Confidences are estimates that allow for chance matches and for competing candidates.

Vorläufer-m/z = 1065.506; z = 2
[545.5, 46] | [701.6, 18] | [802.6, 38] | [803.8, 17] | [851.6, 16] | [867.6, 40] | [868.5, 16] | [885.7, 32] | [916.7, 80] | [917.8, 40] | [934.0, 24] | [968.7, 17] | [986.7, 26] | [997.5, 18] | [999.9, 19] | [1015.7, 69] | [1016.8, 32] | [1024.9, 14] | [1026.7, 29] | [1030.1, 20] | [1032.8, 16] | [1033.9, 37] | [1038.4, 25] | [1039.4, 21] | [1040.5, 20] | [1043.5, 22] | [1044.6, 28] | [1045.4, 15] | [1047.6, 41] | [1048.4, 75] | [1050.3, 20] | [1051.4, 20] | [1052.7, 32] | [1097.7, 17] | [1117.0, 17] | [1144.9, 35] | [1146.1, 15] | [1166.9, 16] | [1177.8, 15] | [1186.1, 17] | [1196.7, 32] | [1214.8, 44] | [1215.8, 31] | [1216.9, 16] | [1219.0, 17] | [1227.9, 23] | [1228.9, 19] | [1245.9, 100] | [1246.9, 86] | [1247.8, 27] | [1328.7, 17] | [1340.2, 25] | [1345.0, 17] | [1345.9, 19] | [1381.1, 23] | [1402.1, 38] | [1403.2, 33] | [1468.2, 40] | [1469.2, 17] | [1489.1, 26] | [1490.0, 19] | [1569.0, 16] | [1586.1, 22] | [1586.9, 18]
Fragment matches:
545.5  y4
701.6  y6
802.6  y7
916.7  y8
1015.7  y9
1144.9  y10
1245.9  y11
1345.0  y12
1402.1  y13
885.7  b8
986.7  b9
1214.8  b11
1328.7  b12
867.6  b8-H2O
1097.7  b10-H2O
1196.7  b11-H2O
803.8  y7 iso1
868.5  b8-H2O iso1
917.8  y8 iso1
1016.8  y9 iso1
1215.8  b11 iso1
1246.9  y11 iso1
1403.2  y13 iso1
Top hit: TYM[+15.9949]ETSGVTEVNTGVLEQR
Estimated confidence: 99%
Not ruled out: none found
Modifications: oxidation on M3 | Chemical formula: C88H144N24O35S | Monoisotopic mass: 2128.9947 Da | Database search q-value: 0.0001

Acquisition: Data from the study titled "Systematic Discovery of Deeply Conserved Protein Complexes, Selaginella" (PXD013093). Sample source (organism): Selaginella moellendorffii. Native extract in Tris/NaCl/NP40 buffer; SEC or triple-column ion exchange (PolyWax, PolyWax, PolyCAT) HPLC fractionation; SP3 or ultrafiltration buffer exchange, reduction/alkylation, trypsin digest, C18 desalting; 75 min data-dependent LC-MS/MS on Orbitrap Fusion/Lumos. The sample: run type: fraction series; material: green tissue; extract: native protein extract, size exclusion chromatography; fraction: SEC fraction 20. Proteolytic enzyme: trypsin. Spectra from Orbitrap Fusion Lumos. MS2 resolution: low (0.5 m/z tolerance).